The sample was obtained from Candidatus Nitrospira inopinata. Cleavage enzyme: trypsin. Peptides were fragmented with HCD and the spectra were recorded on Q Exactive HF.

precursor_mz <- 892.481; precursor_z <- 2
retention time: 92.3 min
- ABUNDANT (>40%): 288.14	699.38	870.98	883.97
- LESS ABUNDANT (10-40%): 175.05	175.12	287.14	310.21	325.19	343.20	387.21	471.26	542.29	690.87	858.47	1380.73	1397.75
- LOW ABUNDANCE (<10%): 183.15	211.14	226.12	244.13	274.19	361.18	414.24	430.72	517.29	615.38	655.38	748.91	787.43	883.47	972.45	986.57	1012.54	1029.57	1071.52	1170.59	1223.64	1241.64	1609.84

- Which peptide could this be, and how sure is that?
  (carb)-MLVPIVVEQTNRGER
Confidence: highly likely, 90%

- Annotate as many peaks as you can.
    883.97 p-NH3++
  288.14 b2+
  699.38 y12++
  175.05 b1+
  1380.73 y12-NH3+
  1397.75 y12+
  175.12 y1+
  690.87 y12-NH3++
  387.21 b3+
  310.21 internal LVP
  748.91 y13++
  517.29 y4+
  883.47 p-H2O++
  211.14 internal PI
  430.72 y7++
  1170.59 y10-NH3+
  1609.84 b14+
  1071.52 y9-NH3+
  361.18 y3+
  972.45 y8-NH3+
  183.15 internal PI-CO

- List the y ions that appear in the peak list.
  y1, y3, y4, y7, y12 and y13.